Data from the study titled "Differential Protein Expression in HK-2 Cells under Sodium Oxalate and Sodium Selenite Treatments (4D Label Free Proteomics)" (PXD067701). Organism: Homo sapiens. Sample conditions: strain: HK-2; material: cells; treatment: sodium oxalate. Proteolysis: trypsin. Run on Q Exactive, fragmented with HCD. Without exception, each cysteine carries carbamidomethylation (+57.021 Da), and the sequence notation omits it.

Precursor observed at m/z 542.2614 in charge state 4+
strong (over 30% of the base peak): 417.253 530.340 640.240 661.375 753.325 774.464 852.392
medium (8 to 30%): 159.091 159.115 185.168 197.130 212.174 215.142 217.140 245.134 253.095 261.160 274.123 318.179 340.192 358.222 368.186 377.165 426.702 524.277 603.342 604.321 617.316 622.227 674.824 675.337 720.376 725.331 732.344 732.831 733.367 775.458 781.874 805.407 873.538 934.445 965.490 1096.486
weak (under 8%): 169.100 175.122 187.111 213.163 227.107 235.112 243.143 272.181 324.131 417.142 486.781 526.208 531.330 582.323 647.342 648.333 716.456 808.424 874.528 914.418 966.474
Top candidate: SAMQSVVDDWIESYKHDR (very likely)
Mods: none
Molecular formula: C93H140N26O32S
Intensity explained: 10%
Bond coverage: 8 of 17
Protein match: Cohesin subunit SA-2 (STAG2, Q8N3U4)
Residues: 93-110
Species: Homo sapiens
Precursor neutral mass: 2165.016 Da
Stretches of unproven order: S1-V6, S13-D17
Fragment assignments: y10++ at 674.824, y7+ at 934.445, y11++ at 732.344, y12++ at 781.874, y6+ at 805.407, y9++ at 617.316, y8++ at 524.277, immonium W at 159.091, y1+ at 175.122
Likely interfering peptide: DHADSNIVIMLVGNK, 3+, precursor 542.62. Ions: b2+ at 253.095, y2+ at 261.160, y4+ at 417.253, y5+ at 530.340, b6+ at 640.240, y6+ at 661.375, b7+ at 753.325, y7+ at 774.464, b8+ at 852.392, y8+ at 873.538, b9+ at 965.490